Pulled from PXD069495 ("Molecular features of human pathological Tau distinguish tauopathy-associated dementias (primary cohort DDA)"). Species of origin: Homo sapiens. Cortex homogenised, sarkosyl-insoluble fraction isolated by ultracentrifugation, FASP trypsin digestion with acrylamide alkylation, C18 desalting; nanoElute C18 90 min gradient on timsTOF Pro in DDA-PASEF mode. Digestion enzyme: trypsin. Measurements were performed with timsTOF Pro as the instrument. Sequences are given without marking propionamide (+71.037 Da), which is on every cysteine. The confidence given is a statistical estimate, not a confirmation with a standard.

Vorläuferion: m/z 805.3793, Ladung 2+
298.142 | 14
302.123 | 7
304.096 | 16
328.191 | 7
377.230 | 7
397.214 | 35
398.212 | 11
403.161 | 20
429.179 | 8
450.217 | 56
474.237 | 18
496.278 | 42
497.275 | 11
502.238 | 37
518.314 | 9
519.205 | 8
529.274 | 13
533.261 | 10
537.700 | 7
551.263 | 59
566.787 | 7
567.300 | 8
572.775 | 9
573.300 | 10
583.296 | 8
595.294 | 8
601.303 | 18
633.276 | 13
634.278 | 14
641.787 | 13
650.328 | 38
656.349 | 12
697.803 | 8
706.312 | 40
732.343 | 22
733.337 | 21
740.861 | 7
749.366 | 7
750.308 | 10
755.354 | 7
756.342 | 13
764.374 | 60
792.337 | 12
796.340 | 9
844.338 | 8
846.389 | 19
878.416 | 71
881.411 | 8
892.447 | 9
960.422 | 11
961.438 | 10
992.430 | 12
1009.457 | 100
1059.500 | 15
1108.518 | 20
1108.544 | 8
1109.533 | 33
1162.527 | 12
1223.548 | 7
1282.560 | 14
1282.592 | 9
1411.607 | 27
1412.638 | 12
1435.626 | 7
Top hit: VVECVMNNVTCTR, probability 0.99
PTMs: only the fixed ones; Theoretical neutral mass: 1608.7422 Da; Precursor error: +1.1 ppm; Matched intensity: 61%; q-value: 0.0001; Protein: Fatty acid-binding protein 5 (FABP5, Q01469); Residues: 117-129; Neutral mass: 1608.744 Da
Matched peaks: internal-EC 304.096 | b3 328.191 | y3 450.217 | a4 474.237 | b4 502.238 | internal-CVMN 519.205 | y4 551.263 | b5-H2O 583.296 | b5 601.303 | y10-NH3++ 633.276 | y10++ 641.787 | y5 650.328 | y11-NH3++ 697.803 | y11++ 706.312 | b6 732.343 | y6 764.374 | b7 846.389 | y7 878.416 | b8 960.422 | y8-NH3 992.430 | y8 1009.457 | b9 1059.500 | y9 1108.518 | y10 1282.560 | y11 1411.607 | b12 1435.626